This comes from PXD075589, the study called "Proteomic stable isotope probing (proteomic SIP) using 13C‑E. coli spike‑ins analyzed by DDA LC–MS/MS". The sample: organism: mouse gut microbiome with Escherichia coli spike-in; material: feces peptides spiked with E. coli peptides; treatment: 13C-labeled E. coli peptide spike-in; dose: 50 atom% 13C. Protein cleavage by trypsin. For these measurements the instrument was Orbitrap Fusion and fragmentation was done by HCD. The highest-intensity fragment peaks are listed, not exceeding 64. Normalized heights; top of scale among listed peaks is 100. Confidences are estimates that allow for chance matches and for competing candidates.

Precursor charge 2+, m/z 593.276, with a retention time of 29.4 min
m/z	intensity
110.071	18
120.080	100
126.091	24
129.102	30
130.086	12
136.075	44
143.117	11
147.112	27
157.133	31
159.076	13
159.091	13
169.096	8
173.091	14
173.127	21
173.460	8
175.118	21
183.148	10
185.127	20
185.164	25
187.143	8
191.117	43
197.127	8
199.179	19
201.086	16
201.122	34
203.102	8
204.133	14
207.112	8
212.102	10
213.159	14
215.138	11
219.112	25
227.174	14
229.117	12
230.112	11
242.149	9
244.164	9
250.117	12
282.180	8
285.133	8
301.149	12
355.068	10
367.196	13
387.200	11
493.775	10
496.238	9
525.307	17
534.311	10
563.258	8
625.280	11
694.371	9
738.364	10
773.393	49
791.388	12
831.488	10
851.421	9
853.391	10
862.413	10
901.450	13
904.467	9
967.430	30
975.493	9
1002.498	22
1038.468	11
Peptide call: FANDLEEYGK
Assignment confidence: high, 99%
Molecular formula: C53H76N12O19
Calculated monoisotopic mass: 1184.5350 Da
Bonds covered: 9 of 9
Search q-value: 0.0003
Observed mass: 1184.537 Da
Order not fixed by the main ion series: none
Annotation: {"147.112": "y1", "204.133": "y2", "367.196": "y3", "496.238": "y4", "625.280": "y5", "738.364": "y6", "853.391": "y7", "967.430": "y8", "1038.468": "y9", "219.112": "b2", "129.102": "y1-H2O", "130.086": "y1-NH3", "191.117": "a2", "120.080": "imm. F", "136.075": "imm. Y"}